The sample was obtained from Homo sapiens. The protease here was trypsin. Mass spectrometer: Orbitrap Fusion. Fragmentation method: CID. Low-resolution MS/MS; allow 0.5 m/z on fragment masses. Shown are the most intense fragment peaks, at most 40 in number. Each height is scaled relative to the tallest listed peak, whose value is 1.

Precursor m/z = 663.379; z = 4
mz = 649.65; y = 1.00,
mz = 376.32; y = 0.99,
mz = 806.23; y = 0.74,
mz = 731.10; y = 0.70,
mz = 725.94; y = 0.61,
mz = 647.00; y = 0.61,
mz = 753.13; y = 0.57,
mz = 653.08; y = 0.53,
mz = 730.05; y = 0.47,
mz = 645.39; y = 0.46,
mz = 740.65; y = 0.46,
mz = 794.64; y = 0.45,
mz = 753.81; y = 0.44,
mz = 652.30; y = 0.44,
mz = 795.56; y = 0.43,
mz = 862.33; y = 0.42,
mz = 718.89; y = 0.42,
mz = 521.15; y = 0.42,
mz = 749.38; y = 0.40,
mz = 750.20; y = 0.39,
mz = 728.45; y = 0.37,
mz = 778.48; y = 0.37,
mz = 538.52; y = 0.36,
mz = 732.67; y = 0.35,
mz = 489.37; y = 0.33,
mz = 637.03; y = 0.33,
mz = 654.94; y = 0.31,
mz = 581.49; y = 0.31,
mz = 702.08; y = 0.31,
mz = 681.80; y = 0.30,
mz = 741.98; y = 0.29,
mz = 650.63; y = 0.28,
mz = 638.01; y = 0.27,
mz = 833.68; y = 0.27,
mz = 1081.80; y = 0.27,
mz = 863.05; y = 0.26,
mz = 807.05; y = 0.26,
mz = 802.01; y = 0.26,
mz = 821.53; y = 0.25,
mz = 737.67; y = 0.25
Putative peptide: [TMT6plex]-QMNAFLEGFTELLPIDLIK[TMT6plex]
Confidence: 0.90
Not ruled out: -
Mods: a TMT 6/10/11-plex tag on the N-terminus and a TMT 6/10/11-plex tag on K19
Formula: C118[13C]8H202N24[15N]2O33S
Calculated monoisotopic mass: 2649.4857 Da
Matched intensity: 23%
Protein's organism: Homo sapiens
Peak assignments:
376.32 → y1
489.37 → y2 or b2
749.38 → b11²⁺
794.64 → y12²⁺
806.23 → b12²⁺
821.53 → b5
862.33 → b13²⁺
1081.80 → y17²⁺ or b17²⁺